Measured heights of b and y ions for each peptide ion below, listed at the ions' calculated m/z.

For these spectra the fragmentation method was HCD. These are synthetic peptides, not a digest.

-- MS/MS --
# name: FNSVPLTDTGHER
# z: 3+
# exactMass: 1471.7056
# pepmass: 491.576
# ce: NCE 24
    175.12 : 100 y1
    262.12 : 1200 b2
    300.15 : 200 y5^2
    349.15 : 500 b3
    408.19 : 300 y7^2
    448.22 : 200 b4
    464.73 : 200 y8^2
    498.24 : 200 y4
    513.25 : 10000 y9^2
    562.79 : 700 y10^2
    599.29 : 400 y5
    606.30 : 900 y11^2
    663.33 : 300 y12^2
    714.32 : 300 y6
    815.36 : 900 y7
    928.45 : 200 y8
    1025.50 : 900 y9

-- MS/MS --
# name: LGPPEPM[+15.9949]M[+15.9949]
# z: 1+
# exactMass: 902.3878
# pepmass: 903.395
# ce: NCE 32
    166.05 : 400 y1
    268.17 : 500 b3
    313.09 : 1000 y2
    365.22 : 300 b4
    410.14 : 10000 y3
    494.26 : 700 b5
    636.24 : 700 y5
    733.29 : 5200 y6
    790.31 : 300 y7

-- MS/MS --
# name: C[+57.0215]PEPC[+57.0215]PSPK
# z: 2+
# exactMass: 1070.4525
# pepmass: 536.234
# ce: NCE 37
    147.11 : 800 y1
    244.17 : 4900 y2
    258.09 : 4099 b2
    331.20 : 900 y3
    343.17 : 1500 y6^2
    387.13 : 4500 b3
    428.25 : 4800 y4
    456.22 : 800 y8^2
    484.19 : 500 b4
    588.28 : 1500 y5
    644.22 : 700 b5
    685.33 : 10000 y6
    814.38 : 1400 y7
    828.30 : 200 b7
    911.43 : 1200 y8

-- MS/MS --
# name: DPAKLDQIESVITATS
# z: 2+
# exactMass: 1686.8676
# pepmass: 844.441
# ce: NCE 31
    207.10 : 10000 y2
    213.09 : 2206 b2
    278.13 : 1030 y3
    284.12 : 3088 b3
    379.18 : 2793 y4
    412.22 : 4412 b4
    441.24 : 1617 b8^2
    492.27 : 1765 y5
    505.76 : 3677 b9^2
    525.30 : 4119 b5
    549.28 : 7061 b10^2
    598.81 : 2500 b11^2
    640.33 : 2500 b6
    655.35 : 1765 b12^2
    705.88 : 2793 b13^2
    768.39 : 5000 b7
    881.47 : 4412 b8
    1010.52 : 3381 b9
    1097.55 : 4558 b10
    1196.62 : 8530 b11
    1309.70 : 3530 b12

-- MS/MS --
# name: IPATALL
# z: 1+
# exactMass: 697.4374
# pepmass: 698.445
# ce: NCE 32
    211.14 : 2100 b2
    245.19 : 1000 y2
    282.18 : 1400 b3
    383.23 : 2200 b4
    417.27 : 300 y4
    454.27 : 10000 b5
    567.35 : 2700 b6
    585.36 : 3101 y6

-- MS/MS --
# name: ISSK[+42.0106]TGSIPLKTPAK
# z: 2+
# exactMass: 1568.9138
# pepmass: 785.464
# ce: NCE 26
    147.11 : 800 y1
    315.20 : 6499 y3
    416.25 : 2900 y4
    559.31 : 500 b5
    641.89 : 1600 y12^2
    676.89 : 700 b13^2
    685.41 : 7100 y13^2
    728.92 : 7300 y14^2
    754.48 : 10000 y7
    816.45 : 1500 b8
    867.57 : 900 y8
    1011.62 : 7100 y10
    1112.67 : 6401 y11
    1255.73 : 3101 b12